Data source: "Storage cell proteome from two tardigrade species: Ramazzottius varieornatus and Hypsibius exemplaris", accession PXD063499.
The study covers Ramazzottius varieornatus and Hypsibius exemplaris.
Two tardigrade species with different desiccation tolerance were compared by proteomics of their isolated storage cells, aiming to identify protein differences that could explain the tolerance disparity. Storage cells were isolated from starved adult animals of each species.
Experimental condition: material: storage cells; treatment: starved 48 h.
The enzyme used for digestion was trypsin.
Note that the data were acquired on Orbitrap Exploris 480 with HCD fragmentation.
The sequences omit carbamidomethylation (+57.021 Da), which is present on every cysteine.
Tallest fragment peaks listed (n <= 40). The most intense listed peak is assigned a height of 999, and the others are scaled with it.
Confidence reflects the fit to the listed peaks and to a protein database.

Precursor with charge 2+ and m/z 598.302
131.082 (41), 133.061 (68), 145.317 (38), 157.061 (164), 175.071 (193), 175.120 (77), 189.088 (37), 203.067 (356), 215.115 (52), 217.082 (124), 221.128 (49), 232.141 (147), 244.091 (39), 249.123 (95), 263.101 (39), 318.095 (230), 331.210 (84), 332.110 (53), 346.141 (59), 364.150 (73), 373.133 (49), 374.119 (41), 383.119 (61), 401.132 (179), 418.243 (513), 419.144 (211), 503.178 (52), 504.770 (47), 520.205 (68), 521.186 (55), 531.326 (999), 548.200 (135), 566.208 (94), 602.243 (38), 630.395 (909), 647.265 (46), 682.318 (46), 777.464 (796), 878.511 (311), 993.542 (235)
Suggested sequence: SDDTFVLSVGR
Certainty: high
Runners-up: none found
Theoretical neutral mass: 1194.5881 Da
Matched intensity: 88%
Backbone bonds with an ion: 9 of 10
Order not shown by the fragments: S1-D2
Peak identities: 175.071 (a2), 175.120 (y1), 189.088 (int(DT-CO)), 203.067 (b2), 215.115 (y2-NH3), 217.082 (int(DT)), 221.128 (int(TF-CO)), 232.141 (y2), 249.123 (int(TF)), 318.095 (b3), 331.210 (y3), 332.110 (int(DDT)), 346.141 (int(DTF-H2O)), 364.150 (int(DTF)), 401.132 (b4-H2O), 418.243 (y4), 419.144 (b4), 531.326 (y5), 548.200 (b5-H2O), 566.208 (b5), 630.395 (y6), 647.265 (b6-H2O), 777.464 (y7), 878.511 (y8), 993.542 (y9)